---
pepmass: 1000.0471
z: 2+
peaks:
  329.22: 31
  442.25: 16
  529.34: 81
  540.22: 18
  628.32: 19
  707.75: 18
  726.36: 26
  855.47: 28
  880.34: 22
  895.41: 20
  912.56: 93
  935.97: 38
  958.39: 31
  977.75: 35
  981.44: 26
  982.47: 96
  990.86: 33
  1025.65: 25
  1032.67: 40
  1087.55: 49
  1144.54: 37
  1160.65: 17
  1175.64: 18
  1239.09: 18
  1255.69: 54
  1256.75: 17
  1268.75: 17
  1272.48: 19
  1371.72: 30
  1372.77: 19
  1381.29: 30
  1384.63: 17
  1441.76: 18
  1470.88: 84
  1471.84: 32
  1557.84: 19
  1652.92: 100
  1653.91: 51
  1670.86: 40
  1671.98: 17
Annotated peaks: [(329.22, "y3"), (442.25, "y4"), (529.34, "y5"), (540.22, "b5-18"), (628.32, "b6-17 or y6"), (726.36, "b7-18"), (855.47, "y8"), (895.41, "y9-17 or y17^2+"), (912.56, "y9"), (990.86, "precursor-18^2+"), (1025.65, "y10"), (1087.55, "b10"), (1144.54, "b11"), (1255.69, "y12"), (1256.75, "y12 M+1"), (1371.72, "b13"), (1372.77, "b13 M+1"), (1441.76, "y14"), (1470.88, "b14"), (1471.84, "b14 M+1"), (1557.84, "b15"), (1652.92, "b16-18"), (1653.91, "b16-18 M+1"), (1670.86, "b16"), (1671.98, "b16 M+1")]
Ranking:
#1 (pyro)-QVFSLSVTEIGNLVSLGPR (99%)
PTMs: cyclisation to pyroglutamate on the N-terminus
Chemical formula: C90H147N23O28
Monoisotopic mass: 1998.0786 Da
Precursor error: +0.5 ppm
Matched intensity: 68%
Cleavages seen: 9 of 18
Protein match: Single-stranded DNA-binding protein WHY3, chloroplastic (WHY3, Q66GR6)
Position in protein: 142-160
Protein's organism: Arabidopsis thaliana
Residues whose order the peaks leave open: Q1-L5, S6-V7, T8-E9, N12-L13, G17-R19

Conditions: The sample comes from Arabidopsis thaliana. For digestion, trypsin was used. The experiment used LTQ Orbitrap Velos as its mass spectrometer. Fragment masses are of low resolution, good to about 0.5 m/z.